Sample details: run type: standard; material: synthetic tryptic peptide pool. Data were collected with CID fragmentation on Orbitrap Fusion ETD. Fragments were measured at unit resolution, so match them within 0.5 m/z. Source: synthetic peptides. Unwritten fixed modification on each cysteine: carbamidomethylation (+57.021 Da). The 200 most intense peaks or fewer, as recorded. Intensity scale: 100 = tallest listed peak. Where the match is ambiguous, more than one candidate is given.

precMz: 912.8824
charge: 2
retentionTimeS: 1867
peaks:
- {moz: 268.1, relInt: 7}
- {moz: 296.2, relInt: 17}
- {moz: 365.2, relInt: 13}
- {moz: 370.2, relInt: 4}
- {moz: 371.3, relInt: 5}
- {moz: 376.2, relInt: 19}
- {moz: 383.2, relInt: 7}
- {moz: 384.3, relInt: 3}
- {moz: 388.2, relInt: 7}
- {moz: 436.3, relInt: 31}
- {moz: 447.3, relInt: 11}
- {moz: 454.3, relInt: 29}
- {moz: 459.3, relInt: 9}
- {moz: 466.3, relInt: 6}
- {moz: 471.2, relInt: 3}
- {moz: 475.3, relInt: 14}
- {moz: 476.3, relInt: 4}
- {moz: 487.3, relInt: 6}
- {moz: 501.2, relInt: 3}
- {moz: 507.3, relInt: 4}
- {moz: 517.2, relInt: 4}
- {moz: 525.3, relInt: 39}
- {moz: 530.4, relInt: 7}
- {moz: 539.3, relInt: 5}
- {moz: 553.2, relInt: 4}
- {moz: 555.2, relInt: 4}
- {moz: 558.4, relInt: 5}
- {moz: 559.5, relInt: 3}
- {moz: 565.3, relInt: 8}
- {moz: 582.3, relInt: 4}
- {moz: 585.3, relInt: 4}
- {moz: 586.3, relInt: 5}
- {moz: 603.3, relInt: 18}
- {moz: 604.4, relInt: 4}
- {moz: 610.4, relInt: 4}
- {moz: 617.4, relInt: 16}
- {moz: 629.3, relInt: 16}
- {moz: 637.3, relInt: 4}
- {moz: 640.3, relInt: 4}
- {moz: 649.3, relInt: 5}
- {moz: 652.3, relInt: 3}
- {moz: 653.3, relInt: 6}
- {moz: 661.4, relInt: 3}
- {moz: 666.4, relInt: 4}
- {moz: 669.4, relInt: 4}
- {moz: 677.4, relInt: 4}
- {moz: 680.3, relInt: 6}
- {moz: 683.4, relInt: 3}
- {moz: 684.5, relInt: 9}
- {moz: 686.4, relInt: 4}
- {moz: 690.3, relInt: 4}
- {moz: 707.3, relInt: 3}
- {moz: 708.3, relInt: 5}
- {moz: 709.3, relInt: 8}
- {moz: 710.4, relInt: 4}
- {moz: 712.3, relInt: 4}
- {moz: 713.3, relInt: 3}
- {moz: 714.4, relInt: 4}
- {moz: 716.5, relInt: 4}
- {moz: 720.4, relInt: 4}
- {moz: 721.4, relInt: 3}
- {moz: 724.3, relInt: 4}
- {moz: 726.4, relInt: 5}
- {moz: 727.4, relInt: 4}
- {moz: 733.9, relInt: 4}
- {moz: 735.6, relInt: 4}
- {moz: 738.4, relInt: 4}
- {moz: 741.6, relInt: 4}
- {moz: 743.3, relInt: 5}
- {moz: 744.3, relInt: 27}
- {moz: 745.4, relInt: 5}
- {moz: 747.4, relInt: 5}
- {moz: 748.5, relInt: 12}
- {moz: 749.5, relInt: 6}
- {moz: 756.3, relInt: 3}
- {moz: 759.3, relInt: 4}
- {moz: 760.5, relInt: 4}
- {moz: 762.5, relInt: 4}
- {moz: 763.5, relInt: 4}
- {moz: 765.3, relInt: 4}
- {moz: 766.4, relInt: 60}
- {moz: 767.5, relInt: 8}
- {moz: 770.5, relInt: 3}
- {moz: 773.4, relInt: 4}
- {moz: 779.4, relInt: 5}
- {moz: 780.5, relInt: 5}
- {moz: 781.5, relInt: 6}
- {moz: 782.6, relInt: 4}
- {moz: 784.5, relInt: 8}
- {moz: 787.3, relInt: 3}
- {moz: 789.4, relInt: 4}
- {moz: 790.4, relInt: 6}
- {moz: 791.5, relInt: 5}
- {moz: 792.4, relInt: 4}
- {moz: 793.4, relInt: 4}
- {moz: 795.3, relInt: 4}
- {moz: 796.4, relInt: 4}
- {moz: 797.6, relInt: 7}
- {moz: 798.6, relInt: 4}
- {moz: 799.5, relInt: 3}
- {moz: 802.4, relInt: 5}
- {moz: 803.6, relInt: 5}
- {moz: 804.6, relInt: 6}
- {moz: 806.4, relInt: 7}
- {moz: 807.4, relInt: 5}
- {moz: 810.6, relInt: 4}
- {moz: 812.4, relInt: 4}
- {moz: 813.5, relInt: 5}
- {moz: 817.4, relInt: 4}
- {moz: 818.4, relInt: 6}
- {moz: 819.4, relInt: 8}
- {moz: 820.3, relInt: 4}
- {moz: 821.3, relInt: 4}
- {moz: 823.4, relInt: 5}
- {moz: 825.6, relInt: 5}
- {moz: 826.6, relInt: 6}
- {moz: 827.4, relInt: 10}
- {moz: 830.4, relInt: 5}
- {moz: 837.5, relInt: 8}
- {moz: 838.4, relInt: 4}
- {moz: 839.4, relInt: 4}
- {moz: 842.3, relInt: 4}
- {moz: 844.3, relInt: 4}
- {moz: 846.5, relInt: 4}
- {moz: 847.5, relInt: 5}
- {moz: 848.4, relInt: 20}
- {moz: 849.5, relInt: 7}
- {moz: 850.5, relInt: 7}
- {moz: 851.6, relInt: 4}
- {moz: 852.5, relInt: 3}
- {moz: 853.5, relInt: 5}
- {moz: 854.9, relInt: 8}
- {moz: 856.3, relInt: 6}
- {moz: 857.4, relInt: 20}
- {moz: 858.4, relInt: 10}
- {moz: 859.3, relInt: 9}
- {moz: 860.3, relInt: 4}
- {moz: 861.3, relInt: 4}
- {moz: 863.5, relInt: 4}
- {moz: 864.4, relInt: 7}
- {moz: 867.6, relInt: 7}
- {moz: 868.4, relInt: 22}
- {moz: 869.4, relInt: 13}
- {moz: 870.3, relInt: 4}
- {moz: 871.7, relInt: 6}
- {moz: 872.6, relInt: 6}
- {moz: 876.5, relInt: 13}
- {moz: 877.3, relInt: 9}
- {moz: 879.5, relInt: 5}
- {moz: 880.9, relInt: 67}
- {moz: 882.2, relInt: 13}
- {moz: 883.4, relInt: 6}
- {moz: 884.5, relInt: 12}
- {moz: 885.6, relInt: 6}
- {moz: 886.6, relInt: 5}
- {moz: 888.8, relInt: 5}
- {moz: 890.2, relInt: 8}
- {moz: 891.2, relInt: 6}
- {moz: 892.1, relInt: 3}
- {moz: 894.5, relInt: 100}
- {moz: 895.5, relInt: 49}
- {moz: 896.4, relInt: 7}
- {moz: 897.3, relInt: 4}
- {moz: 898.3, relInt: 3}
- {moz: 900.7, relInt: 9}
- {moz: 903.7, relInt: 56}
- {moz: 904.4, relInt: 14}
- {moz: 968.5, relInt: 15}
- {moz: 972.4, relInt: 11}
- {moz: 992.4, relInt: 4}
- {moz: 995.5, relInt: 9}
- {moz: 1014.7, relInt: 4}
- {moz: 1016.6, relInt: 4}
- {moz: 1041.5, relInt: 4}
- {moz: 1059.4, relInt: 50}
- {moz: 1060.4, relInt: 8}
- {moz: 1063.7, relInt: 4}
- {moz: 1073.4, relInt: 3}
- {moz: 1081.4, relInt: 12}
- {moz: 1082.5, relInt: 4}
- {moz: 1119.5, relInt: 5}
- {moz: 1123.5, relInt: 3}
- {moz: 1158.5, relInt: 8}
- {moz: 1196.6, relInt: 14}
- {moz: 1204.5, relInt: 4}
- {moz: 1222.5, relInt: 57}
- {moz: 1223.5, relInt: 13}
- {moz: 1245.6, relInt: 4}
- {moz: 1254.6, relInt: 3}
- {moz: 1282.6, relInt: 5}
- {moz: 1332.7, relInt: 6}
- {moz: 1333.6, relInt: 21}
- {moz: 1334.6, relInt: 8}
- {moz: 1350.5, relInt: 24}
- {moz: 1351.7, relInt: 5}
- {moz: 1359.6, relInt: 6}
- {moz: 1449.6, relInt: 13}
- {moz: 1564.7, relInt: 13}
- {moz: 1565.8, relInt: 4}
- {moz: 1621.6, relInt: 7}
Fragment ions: 466.3 -> y4; 629.3 -> y5 +Y; 744.3 -> y6 +D; 857.4 -> y7 +I; 972.4 -> y8 +D; 1059.4 -> y9 +S; 1222.5 -> y10 +Y; 1350.5 -> y11 +Q; 1449.6 -> y12 +V; 1564.7 -> y13 +D; 376.2 -> b3 +PYD; 475.3 -> b4 +V; 603.3 -> b5 +Q; 766.4 -> b6 +Y; 853.5 -> b7 +S; 968.5 -> b8 +D; 1081.4 -> b9 +I; 1196.6 -> b10 +D; 1359.6 -> b11 +Y; 1621.6 -> b13 +M(ox)D; 1041.5 -> y9-H2O; 1204.5 -> y10-H2O; 1333.6 -> y11-NH3; 585.3 -> b5-H2O; 586.3 -> b5-NH3; 748.5 -> b6-H2O; 447.3 -> a4; 738.4 -> a6; 903.7 -> precursor-H2O++; 476.3 -> b4 isotope; 604.4 -> b5 isotope; 745.4 -> y6 isotope; 767.5 -> b6 isotope; 858.4 -> y7 isotope; 1060.4 -> y9 isotope; 1082.5 -> b9 isotope; 1223.5 -> y10 isotope; 1334.6 -> y11-NH3 isotope; 1351.7 -> y11 isotope; 1565.8 -> y13 isotope
Sequence: PYDVQYSDIDYM(ox)DGK
Match confidence: high
Elemental formula: C80H113N17O30S | Monoisotopic mass: 1823.7560 Da | Mass error: -3.1 ppm | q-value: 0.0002 | Cleavage: one end was not made by the enzyme | Stretches of unproven order: P1-Y2, M12-D13, G14-K15